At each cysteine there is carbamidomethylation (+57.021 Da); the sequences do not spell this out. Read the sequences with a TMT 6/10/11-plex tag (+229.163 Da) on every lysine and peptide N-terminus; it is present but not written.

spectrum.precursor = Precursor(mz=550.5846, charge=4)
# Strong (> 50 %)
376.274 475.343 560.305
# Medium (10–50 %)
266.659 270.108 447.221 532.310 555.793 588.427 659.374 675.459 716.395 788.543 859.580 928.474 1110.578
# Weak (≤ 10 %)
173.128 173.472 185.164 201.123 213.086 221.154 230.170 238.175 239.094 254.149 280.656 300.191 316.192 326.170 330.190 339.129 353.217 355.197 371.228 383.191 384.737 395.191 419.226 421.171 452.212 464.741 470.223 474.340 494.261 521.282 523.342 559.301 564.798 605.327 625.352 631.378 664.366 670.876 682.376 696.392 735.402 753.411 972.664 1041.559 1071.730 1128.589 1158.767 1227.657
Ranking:
1) GCIVGPDLSVLALSIVK | near certain, 99%
Matched intensity: 81%
Bonds covered: 14 of 16
Precursor neutral mass: 2198.309 Da
Order taken from the database: G1-C2, P6-D7
Explained peaks: int. LS-CO at 173.128, int. LS at 201.123, int. PD at 213.086, whole tag at 230.170, y2 2+ at 238.175, int. VGP at 254.149, int. GPD at 270.108, int. LSV at 300.191, int. PDL at 326.170, int. SVLA at 371.228, y1 at 376.274, int. GPDL at 383.191, a2 at 419.226, b2 at 447.221, y2 at 475.343, a3 at 532.310, b3 at 560.305, y3 at 588.427, int. PDLSVL at 625.352, a4 at 631.378, b4 at 659.374, y4 at 675.459, b5 at 716.395, y5 at 788.543, y6 at 859.580, b7 at 928.474, y7 at 972.664, b8 at 1041.559, y8 at 1071.730, b9-H2O at 1110.578, b9 at 1128.589, y9 at 1158.767, b10 at 1227.657

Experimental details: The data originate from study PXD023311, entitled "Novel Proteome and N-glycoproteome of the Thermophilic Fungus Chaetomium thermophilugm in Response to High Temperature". The sample is from Thermochaetoides thermophila. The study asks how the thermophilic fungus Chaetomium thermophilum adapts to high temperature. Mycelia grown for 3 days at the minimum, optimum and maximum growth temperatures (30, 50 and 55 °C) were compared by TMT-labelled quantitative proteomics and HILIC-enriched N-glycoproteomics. Sample details: strain: CGMCC 3.17990; material: mycelium; medium: CCM medium; time: 3 days growth; temperature: 30, 50 and 55 °C mixed in one TMT set; fraction: 8. Peptides were produced with trypsin as the protease. Data were collected with HCD fragmentation on Q Exactive Plus.